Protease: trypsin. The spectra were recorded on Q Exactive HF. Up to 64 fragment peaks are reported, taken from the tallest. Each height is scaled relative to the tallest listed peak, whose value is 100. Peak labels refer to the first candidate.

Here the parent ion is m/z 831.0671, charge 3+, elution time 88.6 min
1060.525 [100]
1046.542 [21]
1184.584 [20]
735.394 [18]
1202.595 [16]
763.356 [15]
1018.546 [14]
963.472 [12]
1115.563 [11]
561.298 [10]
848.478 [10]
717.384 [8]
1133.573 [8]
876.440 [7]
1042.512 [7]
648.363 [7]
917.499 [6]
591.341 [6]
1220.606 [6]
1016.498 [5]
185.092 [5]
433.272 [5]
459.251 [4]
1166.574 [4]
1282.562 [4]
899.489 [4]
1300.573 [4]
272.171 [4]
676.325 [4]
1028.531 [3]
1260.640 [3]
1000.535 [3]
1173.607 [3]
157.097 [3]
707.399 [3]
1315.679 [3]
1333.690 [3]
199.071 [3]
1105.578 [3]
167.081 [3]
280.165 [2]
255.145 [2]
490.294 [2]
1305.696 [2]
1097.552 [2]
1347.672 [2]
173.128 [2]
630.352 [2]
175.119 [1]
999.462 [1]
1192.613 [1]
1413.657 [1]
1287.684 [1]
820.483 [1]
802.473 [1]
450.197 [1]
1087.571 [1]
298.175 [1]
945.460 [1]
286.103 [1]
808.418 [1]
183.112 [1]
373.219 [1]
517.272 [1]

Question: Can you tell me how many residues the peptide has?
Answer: Peptide length = 21 residues.

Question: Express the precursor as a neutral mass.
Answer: From (m/z − 1.00728) × 3 we get 2490.179 Da.

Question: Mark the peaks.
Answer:
157.097 → internal PS-CO
167.081 → internal PS-H2O
175.119 → y1
185.092 → internal PS
255.145 → y2-NH3
272.171 → y2
280.165 → internal SIP-H2O
298.175 → internal SIP
373.219 → y3
433.272 → b1
490.294 → b2
561.298 → y5
591.341 → b3
630.352 → b4-H2O
648.363 → b4
676.325 → y6
707.399 → a5
717.384 → b5-H2O
735.394 → b5
763.356 → y7
820.483 → a6
848.478 → b6
876.440 → y8
917.499 → b7-H3PO4
945.460 → y9-H2O
963.472 → y9
1042.512 → y10-H2O
1046.542 → b8-H3PO4
1060.525 → y10
1133.573 → b9-H3PO4
1173.607 → y11
1220.606 → b10-H3PO4
1260.640 → y12
1300.573 → b10-H2O
1333.690 → b11-H3PO4
1347.672 → y13
1413.657 → b11-H2O

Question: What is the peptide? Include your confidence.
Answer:
  (tmtpro)-QGTGSLS(ph)ESSIPSISDTSTPR: 98%

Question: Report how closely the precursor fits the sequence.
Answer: Theory gives m/z 831.0677; the error is then -0.7 ppm.

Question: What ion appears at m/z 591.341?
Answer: The ion at m/z 591.341 is b3, corresponding to the first 3 residues (QGT), charge 1+.

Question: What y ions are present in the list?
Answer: y1, y2, y3, y5, y6, y7, y8, y9, y10, y11, y12 and y13.

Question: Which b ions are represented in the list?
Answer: b1, b2, b3, b4, b5 and b6.